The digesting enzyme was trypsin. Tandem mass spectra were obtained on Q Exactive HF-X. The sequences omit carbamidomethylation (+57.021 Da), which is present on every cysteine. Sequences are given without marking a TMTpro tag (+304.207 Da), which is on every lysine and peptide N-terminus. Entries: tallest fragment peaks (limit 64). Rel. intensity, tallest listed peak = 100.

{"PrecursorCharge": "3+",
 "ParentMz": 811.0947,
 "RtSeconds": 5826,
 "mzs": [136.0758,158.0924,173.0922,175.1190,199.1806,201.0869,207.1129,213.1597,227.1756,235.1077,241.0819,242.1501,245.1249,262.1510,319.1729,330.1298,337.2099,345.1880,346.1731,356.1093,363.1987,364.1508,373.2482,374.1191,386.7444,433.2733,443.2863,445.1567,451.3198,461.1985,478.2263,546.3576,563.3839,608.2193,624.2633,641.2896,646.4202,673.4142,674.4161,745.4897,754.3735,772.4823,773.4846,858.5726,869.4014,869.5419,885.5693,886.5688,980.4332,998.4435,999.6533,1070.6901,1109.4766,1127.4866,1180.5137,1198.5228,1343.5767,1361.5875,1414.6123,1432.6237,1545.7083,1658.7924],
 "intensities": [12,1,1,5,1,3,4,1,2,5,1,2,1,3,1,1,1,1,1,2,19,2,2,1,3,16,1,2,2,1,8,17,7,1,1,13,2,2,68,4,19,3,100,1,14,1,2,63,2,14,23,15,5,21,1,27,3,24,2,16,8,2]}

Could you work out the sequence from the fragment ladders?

The precursor, m/z 811.0947 with charge state 3+, has neutral mass 2430.262 Da.

y series read C-terminus first; origin at water plus a proton (19.018):
y1 175.1190: +156.1012 = R
y2 262.1510: +87.0320 = S
y3 363.1987: +101.0477 = T
y4 478.2263: +115.0276 = D
y5 641.2896: +163.0633 = Y
y6 754.3735: +113.0839 = L/I
y7 869.4014: +115.0279 = D
y8 998.4435: +129.0421 = E
y9 1127.4866: +129.0431 = E
y10 1198.5228: +71.0362 = A
y11 1361.5875: +163.0647 = Y
y12 1432.6237: +71.0362 = A
y13 1545.7083: +113.0846 = L/I
y14 1658.7924: +113.0841 = L/I
Taking the last y ion from MH+ leaves 772.48 = residues left unassigned

Series: b; read from: N-terminus; start: a proton (1.007):
b1 433.2733: +432.2660 = Q with the terminal +304.21
b2 546.3576: +113.0843 = L/I
b3 674.4161: +128.0585 = Q
b4 773.4846: +99.0685 = V
b5 886.5688: +113.0842 = L/I
b6 999.6533: +113.0845 = L/I
b7 1070.6901: +71.0368 = A

We match the spectrum to QLQVLLAYAEEDIYDTSR, calculated mass 2430.260 Da. These steps cannot tell L from I.

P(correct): 0.99
Peaks accounted for: b4 773.4846, b3 674.4161, b5 886.5688, y10 1198.5228, y11 1361.5875, b6 999.6533, y9 1127.4866, y3 363.1987, y6 754.3735, b2 546.3576, y12 1432.6237, b1 433.2733, b7 1070.6901, y7 869.4014, y8 998.4435, y5 641.2896, imm Y 136.0758, y4 478.2263, y13 1545.7083, y1 175.1190, y9-H2O 1109.4766, internal AY 235.1077, internal AY-CO 207.1129, a4 745.4897, y2 262.1510, internal AE 201.0869, y11-H2O 1343.5767, internal AEED 445.1567, y8-H2O 980.4332, internal LL 227.1756, internal LQ 242.1501, y14 1658.7924, a3 646.4202, internal YAE 364.1508, y12-H2O 1414.6123, internal EED-H2O 356.1093, internal EED 374.1191, y10-H2O 1180.5137, y4-NH3 461.1985, y1-NH3 158.0924, b5-NH3 869.5419, a5 858.5726, internal LL-CO 199.1806, y3-NH3 346.1731, y2-NH3 245.1249, internal AE-CO 173.0922, internal AEE 330.1298, y5-NH3 624.2633, y3-H2O 345.1880, internal VL 213.1597